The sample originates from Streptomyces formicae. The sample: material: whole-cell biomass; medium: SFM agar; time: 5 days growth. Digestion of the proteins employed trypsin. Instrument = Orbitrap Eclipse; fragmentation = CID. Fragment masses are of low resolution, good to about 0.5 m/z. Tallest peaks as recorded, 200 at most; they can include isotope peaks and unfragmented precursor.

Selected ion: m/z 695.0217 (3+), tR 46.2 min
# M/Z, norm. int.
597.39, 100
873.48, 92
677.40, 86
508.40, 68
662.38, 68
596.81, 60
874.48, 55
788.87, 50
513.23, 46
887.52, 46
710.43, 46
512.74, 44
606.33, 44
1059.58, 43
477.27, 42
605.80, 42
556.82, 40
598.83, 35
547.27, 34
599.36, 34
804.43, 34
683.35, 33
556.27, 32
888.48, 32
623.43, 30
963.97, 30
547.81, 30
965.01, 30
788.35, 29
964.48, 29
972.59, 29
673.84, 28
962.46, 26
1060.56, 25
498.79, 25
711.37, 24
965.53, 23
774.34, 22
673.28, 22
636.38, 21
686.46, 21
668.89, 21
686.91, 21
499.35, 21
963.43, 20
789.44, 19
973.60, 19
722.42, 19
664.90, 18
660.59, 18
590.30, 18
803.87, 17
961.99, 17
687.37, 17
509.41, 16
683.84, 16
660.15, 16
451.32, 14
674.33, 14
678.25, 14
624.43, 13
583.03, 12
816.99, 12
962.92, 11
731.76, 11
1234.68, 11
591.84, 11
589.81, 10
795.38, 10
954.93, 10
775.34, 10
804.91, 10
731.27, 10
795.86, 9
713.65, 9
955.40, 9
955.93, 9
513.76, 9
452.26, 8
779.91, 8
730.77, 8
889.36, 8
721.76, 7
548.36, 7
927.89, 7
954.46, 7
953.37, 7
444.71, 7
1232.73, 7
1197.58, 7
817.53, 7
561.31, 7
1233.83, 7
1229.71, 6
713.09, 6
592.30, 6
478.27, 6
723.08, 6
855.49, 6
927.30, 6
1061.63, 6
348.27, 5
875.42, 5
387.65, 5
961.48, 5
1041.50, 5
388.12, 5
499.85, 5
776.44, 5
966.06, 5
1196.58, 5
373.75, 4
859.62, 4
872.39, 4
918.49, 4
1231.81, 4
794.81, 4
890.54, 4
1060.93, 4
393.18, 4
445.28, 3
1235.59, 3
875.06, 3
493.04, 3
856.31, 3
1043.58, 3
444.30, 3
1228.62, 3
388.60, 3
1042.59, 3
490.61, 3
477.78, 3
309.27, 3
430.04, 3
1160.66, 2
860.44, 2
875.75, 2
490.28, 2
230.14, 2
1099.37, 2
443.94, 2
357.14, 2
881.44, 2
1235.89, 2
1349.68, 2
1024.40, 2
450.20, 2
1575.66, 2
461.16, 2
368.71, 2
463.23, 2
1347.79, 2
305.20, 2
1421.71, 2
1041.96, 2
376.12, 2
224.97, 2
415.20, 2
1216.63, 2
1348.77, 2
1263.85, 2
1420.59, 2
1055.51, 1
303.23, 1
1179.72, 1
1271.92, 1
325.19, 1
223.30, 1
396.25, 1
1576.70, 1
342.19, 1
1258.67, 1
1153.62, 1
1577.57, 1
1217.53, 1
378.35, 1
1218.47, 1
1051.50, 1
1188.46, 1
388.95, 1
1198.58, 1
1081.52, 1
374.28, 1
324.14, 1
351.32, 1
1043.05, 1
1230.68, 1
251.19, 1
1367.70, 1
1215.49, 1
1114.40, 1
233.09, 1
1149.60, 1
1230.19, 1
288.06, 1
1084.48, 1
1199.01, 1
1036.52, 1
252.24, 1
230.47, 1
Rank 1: [TMTpro]-GDC[Carbamidomethyl]HLHSVYSDGK[TMTpro] [secure, 99%]
Calculated mass: 2082.0450 Da
Mass error: -0.8 ppm
Matched intensity: 38%
Bond coverage: 10 of 12
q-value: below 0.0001
Protein match: Putative secreted protein (KY5_3505, A0A291QAL8)
Position in protein: 215-227
Taxon: Streptomyces formicae
Labelled peaks:
m/z 444.30: b5++
m/z 451.32: y1+
m/z 477.27: b2+
m/z 508.40: y2+
m/z 509.41: y2+ iso1
m/z 513.23: b6++
m/z 547.27: b7-H2O++
m/z 556.27: b7++
m/z 589.81: y8-H2O++
m/z 596.81: b8-H2O++
m/z 598.83: y8++
m/z 605.80: b8++
m/z 623.43: y3+
m/z 624.43: y3+ iso1
m/z 710.43: y4+
m/z 711.37: y4+ iso1
m/z 731.27: b10++
m/z 774.34: b4+
m/z 775.34: b4+ iso1
m/z 788.35: b11++
m/z 803.87: y11++
m/z 816.99: b12++
m/z 855.49: y5-H2O+
m/z 856.31: y5-H2O+ iso1
m/z 873.48: y5+
m/z 874.48: y5+ iso1
m/z 887.52: b5+
m/z 888.48: b5+ iso1
m/z 972.59: y6+
m/z 973.60: y6+ iso1
m/z 1059.58: y7+
m/z 1060.56: y7+ iso1
m/z 1196.58: y8+